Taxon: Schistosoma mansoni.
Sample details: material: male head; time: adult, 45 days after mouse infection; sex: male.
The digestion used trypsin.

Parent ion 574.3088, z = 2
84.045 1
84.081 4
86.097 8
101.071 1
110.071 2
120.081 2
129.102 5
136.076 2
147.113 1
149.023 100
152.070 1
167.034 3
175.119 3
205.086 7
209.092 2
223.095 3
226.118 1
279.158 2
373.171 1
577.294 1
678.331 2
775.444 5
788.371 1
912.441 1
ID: DKEPGSFVIR
Match confidence: 0.60
Matched peaks: 86.097 [L/I immonium], 775.444 [y7], 84.081 [K-NH3 immonium], 175.119 [y1], 120.081 [F immonium], 84.045 [E-H2O immonium], 226.118 [b2-H2O], 373.171 [b3]